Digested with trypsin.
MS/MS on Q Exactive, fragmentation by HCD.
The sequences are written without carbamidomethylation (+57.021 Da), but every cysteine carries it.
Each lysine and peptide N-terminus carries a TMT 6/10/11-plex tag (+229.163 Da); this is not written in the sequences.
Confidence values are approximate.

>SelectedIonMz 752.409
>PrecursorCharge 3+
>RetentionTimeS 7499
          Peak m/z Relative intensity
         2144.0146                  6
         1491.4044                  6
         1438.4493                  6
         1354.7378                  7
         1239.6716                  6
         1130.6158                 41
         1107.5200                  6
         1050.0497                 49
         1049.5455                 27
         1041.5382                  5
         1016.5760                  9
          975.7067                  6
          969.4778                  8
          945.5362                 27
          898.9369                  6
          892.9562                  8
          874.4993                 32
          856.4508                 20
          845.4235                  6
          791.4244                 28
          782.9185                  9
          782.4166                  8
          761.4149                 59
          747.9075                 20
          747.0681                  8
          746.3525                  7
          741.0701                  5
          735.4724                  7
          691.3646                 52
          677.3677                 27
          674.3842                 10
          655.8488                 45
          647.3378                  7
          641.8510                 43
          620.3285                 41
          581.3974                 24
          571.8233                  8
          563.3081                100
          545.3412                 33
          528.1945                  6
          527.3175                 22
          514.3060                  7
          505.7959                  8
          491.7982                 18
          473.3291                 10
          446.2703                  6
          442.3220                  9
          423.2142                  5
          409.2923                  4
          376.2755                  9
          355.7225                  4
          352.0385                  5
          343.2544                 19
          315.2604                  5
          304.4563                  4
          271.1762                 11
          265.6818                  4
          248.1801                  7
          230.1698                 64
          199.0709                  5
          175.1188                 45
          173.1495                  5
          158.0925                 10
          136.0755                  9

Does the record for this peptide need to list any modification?
No.

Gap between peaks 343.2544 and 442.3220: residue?
The peaks are 99.0676 apart, matching valine (V) with residue mass 99.0684.

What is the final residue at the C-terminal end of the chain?
Arginine, R.

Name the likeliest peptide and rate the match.
1) LVRPGEEDNAAISEVGTIR [99%]

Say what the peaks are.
[(175.1188, "y1"), (446.2703, "y4"), (545.3412, "y5"), (674.3842, "y6"), (761.4149, "y7"), (874.4993, "y8"), (945.5362, "y9"), (1016.5760, "y10"), (1130.6158, "y11"), (343.2544, "b1"), (442.3220, "b2"), (505.7959, "b7^2+"), (563.3081, "b8^2+"), (620.3285, "b9^2+"), (655.8488, "b10^2+"), (691.3646, "b11^2+"), (747.9075, "b12^2+"), (791.4244, "b13^2+"), (158.0925, "y1-NH3"), (271.1762, "y2-NH3"), (898.9369, "y17-NH3^2+"), (581.3974, "b3-NH3"), (735.4724, "b5-NH3"), (647.3378, "b10-NH3^2+"), (782.4166, "b13-H2O^2+"), (782.9185, "b13-NH3^2+"), (315.2604, "a1"), (528.1945, "int. PGEED"), (230.1698, "tag ion")]